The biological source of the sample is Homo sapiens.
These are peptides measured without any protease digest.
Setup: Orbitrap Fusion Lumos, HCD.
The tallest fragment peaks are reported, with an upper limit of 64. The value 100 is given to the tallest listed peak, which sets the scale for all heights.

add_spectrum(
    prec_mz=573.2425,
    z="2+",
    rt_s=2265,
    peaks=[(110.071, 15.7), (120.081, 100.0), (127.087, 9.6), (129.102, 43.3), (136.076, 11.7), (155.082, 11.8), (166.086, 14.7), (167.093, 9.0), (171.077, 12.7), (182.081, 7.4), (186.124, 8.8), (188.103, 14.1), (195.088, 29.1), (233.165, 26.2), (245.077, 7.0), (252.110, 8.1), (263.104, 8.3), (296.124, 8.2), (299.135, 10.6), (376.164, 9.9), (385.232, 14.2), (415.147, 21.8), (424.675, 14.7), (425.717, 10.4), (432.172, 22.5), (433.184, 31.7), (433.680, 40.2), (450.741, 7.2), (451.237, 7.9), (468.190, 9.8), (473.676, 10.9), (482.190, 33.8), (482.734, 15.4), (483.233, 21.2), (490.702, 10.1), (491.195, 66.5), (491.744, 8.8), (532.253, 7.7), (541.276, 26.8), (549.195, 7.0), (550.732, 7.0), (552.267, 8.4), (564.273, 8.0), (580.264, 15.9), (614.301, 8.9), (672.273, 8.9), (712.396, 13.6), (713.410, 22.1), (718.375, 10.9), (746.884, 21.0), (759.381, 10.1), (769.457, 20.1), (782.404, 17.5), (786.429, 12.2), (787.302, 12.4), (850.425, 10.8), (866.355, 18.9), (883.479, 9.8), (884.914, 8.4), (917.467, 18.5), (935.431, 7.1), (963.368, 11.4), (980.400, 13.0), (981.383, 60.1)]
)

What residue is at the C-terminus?
Phenylalanine, F.

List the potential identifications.
GHTHFGNDNF - 99%

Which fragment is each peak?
{"H immonium": 110.071, "F immonium": 120.081, "y1": 166.086, "a2": 167.093, "b2": 195.088, "y2-NH3": 263.104, "b7^2": 376.164, "b8-H2O^2": 424.675, "b8^2": 433.680, "b9-NH3^2": 482.190, "b9^2": 490.702, "y5-NH3": 549.195, "a5": 552.267, "b5": 580.264, "b8": 866.355, "b9-NH3": 963.368, "b9": 980.400}

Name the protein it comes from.
Metal cation symporter ZIP8 (SLC39A8, Q9C0K1), residues 227 to 236.